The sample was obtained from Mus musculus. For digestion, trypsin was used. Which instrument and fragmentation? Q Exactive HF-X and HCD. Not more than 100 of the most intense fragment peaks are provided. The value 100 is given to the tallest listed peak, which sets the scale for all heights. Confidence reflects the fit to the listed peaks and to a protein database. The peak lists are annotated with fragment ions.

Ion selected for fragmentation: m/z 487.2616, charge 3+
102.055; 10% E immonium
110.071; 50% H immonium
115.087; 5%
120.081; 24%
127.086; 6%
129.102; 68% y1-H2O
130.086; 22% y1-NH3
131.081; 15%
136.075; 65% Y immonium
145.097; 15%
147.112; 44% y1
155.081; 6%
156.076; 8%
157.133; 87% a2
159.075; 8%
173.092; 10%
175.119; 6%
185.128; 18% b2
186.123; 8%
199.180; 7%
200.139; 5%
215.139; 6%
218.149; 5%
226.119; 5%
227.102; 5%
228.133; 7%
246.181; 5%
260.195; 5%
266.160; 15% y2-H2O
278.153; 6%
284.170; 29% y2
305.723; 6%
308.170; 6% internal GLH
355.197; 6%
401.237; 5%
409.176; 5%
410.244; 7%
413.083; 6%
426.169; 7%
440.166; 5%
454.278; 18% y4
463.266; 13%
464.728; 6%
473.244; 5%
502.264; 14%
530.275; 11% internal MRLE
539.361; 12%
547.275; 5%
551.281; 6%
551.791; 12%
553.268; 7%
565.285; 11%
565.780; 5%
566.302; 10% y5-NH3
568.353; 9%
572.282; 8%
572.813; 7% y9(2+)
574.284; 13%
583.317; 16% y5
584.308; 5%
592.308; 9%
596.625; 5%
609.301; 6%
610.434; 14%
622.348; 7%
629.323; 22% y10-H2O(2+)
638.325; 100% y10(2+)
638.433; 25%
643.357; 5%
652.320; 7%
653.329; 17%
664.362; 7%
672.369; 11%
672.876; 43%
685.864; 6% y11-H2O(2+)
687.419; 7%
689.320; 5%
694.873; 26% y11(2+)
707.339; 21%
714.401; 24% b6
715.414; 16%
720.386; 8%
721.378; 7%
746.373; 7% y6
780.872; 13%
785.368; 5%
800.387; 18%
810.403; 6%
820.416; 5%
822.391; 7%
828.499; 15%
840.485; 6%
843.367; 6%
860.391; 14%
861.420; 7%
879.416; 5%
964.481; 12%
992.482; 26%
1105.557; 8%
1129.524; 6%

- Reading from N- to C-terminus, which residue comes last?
  K (lysine).

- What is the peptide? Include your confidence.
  {"ALMRLEYEGLHK": 0.99}

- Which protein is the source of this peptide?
  E3 ubiquitin-protein ligase MYCBP2 (Mycbp2, Q7TPH6), residues 4576 to 4587.

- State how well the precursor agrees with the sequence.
  Calc. m/z 487.2624, error -1.6 ppm.

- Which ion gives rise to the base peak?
  That's y10(2+) at m/z 638.325, in other words the last 10 residues (MRLEYEGLHK), charge 2+.